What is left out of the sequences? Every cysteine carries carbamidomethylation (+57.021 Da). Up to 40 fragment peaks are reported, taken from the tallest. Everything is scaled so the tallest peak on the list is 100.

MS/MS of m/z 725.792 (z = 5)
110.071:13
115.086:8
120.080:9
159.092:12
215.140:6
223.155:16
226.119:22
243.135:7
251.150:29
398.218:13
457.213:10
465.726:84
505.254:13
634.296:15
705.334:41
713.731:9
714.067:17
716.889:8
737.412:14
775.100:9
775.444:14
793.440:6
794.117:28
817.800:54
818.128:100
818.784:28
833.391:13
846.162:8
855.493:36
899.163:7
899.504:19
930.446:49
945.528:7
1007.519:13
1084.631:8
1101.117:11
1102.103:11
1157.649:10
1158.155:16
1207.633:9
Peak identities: y4 (505.254); y5 +E (634.296); y6 +A (705.334); y7 +Q (833.391); y8 +P (930.446); y8 2+ (465.726); b2 +HI (251.150); b3 +F (398.218); b14 2+ (793.440); b19 3+ (713.731); b20 3+ +A (737.412); b21 3+ +L (775.100); b22 3+ +G (794.117); b23 3+ +A (817.800); b24 3+ +I (855.493); b25 3+ +M (899.163); y8-NH3 2+ (457.213); a2 (223.155); internal-TL (215.140); internal-PQ (226.119); internal-LE (243.135); Imm-H (110.071); Imm-F (120.080); b19 3+ isotope (714.067); b23 3+ isotope (818.128); b25 3+ isotope (899.504)
Best hit: HIFPPNLERPTLAVVGFIHALGAIMPQAEMQAR
Match confidence: very likely
Not ruled out: none
Molecular formula: C165H262N46O42S2
Intensity explained: 80%
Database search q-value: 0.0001
Precursor neutral mass: 3623.924 Da
Order not shown by the fragments: H1-I2, P4-V14, V15-H19, M30-R33

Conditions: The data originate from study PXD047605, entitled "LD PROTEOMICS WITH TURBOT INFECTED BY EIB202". Sample: Scophthalmus maximus. The sample: material: liver lipid droplets; time: 48 hours post-injection; treatment: PBS injection (control). Peptides were produced with trypsin as the protease. Instrument: Q Exactive HF, HCD.